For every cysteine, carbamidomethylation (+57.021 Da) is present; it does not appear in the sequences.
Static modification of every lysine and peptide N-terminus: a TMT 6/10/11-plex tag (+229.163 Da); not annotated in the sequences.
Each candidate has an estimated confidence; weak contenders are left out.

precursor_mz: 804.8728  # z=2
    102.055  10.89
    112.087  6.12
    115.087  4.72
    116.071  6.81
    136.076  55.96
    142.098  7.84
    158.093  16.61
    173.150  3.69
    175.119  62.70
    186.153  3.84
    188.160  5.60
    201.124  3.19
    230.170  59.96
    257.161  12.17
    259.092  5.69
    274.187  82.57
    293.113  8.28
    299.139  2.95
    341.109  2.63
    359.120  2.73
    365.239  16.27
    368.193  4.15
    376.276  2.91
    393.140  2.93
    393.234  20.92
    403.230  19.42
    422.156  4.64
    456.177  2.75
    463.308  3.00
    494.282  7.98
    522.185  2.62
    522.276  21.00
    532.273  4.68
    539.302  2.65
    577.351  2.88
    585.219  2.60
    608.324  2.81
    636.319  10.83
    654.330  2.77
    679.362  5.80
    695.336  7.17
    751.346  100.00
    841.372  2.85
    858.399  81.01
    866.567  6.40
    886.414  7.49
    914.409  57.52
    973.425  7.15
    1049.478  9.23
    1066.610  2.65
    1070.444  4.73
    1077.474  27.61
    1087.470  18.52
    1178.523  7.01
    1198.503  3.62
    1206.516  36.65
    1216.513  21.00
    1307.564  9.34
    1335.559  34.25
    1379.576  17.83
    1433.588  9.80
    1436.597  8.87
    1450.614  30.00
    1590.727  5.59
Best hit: YENDYYEEVR - firm
Mods: only the fixed ones; Precursor error: +0.2 ppm; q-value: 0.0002; Stretches of unproven order: none
Assignments:
E immonium: 102.06
R-NH3 immonium: 112.09
Y immonium: 136.08
y1-NH3: 158.09
y1: 175.12
tag ion: 230.17
y2-NH3: 257.16
EE internal: 259.09
y2: 274.19
YE internal: 293.11
END-H2O internal: 341.11
END internal: 359.12
a1: 365.24
NDY internal: 393.14
b1: 393.23
y3: 403.23
YEE internal: 422.16
YYE internal: 456.18
a2: 494.28
ENDY internal: 522.19
b2: 522.28
y4: 532.27
YYEE internal: 585.22
a3: 608.32
b3: 636.32
y5: 695.34
b4: 751.35
y6-NH3: 841.37
y6: 858.40
a5: 886.41
b5: 914.41
y7: 973.43
a6: 1049.48
y8-NH3: 1070.44
b6: 1077.47
y8: 1087.47
a7: 1178.52
y9-H2O: 1198.50
b7: 1206.52
y9: 1216.51
a8: 1307.56
b8: 1335.56

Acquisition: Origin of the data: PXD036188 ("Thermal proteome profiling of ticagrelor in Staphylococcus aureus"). In terms of species, the sample is from Staphylococcus aureus. Recorded for this sample: tmt mix: ticagrelor doses and temperatures (2D thermal proteome profiling). The digestion used trypsin. The instrument used was Q Exactive.